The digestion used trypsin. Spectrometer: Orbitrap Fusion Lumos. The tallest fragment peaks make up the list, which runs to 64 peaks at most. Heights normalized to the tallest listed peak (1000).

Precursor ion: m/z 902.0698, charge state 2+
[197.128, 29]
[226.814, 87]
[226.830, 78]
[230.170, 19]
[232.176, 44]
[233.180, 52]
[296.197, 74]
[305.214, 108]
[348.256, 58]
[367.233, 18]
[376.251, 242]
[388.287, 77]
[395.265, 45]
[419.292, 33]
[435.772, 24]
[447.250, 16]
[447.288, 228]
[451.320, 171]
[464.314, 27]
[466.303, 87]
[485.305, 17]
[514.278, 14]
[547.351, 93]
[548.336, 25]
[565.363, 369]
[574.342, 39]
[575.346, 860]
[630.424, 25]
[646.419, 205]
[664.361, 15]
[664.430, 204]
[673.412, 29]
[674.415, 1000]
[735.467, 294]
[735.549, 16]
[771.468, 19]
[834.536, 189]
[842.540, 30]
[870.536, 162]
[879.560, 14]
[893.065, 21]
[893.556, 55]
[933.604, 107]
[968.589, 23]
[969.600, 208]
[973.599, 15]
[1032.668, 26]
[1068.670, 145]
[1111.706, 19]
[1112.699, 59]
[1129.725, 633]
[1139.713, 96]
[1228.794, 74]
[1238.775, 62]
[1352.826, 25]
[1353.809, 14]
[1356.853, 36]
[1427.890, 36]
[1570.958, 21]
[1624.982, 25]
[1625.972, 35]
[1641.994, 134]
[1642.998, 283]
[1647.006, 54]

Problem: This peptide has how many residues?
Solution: It contains 12 residues.

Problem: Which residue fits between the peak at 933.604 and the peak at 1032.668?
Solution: The observed gap, 99.064, agrees with the residue mass of valine (V), 99.068.

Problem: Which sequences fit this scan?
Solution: [TMTpro]-AAQVPVVVAVNK[TMTpro], probability 99%

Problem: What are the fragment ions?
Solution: b4 at 674.415, b3 at 575.346, y8 at 1129.725, y2 at 565.363, y4 at 735.467, b1 at 376.251, b2 at 447.288, b7 at 969.600, y3-H2O at 646.419, y3 at 664.430, y5 at 834.536, y1 at 451.320, b6 at 870.536, b8 at 1068.670, intact tag at 305.214, y6 at 933.604, b9 at 1139.713, a3 at 547.351, int(PVVVA) at 466.303, y9 at 1228.794, int(VPV) at 296.197, b10 at 1238.775, y8-NH3 at 1112.699, a1 at 348.256, precursor-NH3 2+ at 893.556, int(VPVV) at 395.265, y11 at 1427.890, y10 at 1356.853, a2 at 419.292, a6 at 842.540, int(VP) at 197.128, y7 at 1032.668, y2-NH3 at 548.336, b11 at 1352.826, precursor-H2O 2+ at 893.065, b5 at 771.468

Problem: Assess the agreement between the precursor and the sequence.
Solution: The calculated value is m/z 902.0710, and the resulting error is -1.4 ppm.